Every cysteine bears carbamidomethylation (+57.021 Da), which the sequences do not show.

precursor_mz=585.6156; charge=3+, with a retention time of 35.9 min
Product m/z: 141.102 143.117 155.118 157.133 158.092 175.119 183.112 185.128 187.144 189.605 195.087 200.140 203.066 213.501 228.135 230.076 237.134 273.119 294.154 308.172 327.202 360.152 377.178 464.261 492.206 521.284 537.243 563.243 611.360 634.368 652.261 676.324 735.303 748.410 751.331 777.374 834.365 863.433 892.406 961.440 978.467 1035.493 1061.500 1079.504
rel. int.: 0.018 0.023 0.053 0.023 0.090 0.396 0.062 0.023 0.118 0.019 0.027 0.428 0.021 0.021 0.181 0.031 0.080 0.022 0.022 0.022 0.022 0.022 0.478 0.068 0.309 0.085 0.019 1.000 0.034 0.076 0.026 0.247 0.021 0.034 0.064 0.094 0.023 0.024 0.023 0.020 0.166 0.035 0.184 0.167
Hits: {"NIVHGINDDTIADSDR": "very high, 99%"}
Modifications: none
Formula: C71H115N23O29
Mass error: +1.1 ppm
Explained intensity: 89%
Bonds covered: 13 of 15
Fragment assignments:
563.243 y(5)
377.178 y(3)
200.140 a(2)
175.119 y(1)
492.206 y(4)
676.324 y(6)
1061.500 b(10)-18
228.135 b(2)
1079.504 b(10)
978.467 b(9)
777.374 y(7)
158.092 y(1)-17
521.284 b(5)
237.134 int(VH)
634.368 b(6)
464.261 b(4)
748.410 b(7)
230.076 int(ND)
195.087 int(HG)
863.433 b(8)
892.406 y(8)
185.128 int(IA)
157.133 int(IA-28)
308.172 int(HGI)
273.119 y(2)-17
360.152 y(3)-17
294.154 int(VHG)
327.202 b(3)
203.066 int(DS)
961.440 b(9)-17

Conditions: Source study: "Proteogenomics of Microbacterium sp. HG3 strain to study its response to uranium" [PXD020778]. Biological source: Microbacterium sp. Conditions of this sample: strain: HG3. The peptides result from digestion with trypsin. Spectra from Q Exactive HF.